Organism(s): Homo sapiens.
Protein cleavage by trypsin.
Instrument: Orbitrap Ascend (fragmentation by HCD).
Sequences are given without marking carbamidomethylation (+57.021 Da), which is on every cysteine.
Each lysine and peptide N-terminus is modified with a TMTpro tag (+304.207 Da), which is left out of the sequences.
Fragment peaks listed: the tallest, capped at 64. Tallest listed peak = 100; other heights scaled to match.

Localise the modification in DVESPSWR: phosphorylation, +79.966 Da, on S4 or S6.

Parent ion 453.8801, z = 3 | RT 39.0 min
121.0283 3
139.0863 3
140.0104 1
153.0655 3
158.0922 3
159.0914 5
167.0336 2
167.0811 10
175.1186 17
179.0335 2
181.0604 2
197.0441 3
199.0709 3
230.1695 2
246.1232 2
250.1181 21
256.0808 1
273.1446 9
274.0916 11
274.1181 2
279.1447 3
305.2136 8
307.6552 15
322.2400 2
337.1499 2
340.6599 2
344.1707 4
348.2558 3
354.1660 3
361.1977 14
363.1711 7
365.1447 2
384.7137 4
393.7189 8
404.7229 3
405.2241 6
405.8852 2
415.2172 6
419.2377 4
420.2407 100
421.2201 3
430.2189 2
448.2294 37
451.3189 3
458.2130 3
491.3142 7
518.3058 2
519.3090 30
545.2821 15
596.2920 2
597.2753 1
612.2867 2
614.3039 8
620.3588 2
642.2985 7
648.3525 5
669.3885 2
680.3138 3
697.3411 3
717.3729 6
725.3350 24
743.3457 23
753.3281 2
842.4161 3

The site that agrees with y4 2+ at 273.1446, y3 at 448.2294 and y4 at 545.2821 is S4 and not S6. S4 bears the modification, and the peptide is DVES(+79.97)PSWR.

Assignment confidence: 0.99
Explained peaks:
y1-NH3: 158.09
imm. W: 159.09
y1: 175.12
int(SW-CO): 246.12
y4 2+: 273.14
int(SW): 274.12
whole tag: 305.21
y5-H3PO4 2+: 307.66
y2-NH3: 344.17
y2: 361.20
b1: 420.24
parent-H3PO4 3+: 421.22
y3-H2O: 430.22
y3: 448.23
a2: 491.31
b2: 519.31
y4: 545.28
y5-H3PO4: 614.30
a3: 620.36
b3: 648.35
parent 2+: 680.31
b4-H3PO4: 717.37
y6-H3PO4: 743.35
y7-H3PO4: 842.42